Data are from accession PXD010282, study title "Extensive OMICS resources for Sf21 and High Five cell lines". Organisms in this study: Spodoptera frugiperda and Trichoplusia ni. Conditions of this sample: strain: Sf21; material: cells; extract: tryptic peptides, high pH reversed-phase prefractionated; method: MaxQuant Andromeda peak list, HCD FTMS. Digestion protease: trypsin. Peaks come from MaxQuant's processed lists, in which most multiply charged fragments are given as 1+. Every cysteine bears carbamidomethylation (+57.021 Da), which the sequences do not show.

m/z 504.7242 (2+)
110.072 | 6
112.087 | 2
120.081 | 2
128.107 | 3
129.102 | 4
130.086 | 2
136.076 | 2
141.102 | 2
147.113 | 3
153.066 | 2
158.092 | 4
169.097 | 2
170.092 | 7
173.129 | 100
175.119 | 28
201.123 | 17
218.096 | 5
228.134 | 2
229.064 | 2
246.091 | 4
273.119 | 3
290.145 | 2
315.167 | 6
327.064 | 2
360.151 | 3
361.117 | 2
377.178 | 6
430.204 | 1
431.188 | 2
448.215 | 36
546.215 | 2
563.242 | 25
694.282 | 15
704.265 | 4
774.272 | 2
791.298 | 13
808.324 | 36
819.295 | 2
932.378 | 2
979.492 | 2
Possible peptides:
#1 SLNMDASDR, 99%
Modified residues: none
Molecular formula: C38H65N13O17S
Calculated mass: 1007.4342 Da
Precursor mass error: -0.4 ppm
Bonds covered: 7 of 8
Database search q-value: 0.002
Measured neutral mass: 1007.434 Da
Order not shown by the fragments: S1-L2
Peak identities:
175.119 y1 +R
290.145 y2 +D
377.178 y3 +S
448.215 y4 +A
563.242 y5 +D
694.282 y6 +M
808.324 y7 +N
201.123 b2 +SL
315.167 b3 +N
158.092 y1-NH3
273.119 y2-NH3
360.151 y3-NH3
430.204 y4-H2O
431.188 y4-NH3
546.215 y5-NH3
791.298 y7-NH3
173.129 a2
218.096 internal NM-CO
228.134 internal LN
246.091 internal NM
361.117 internal NMD
112.087 imm(R-NH3)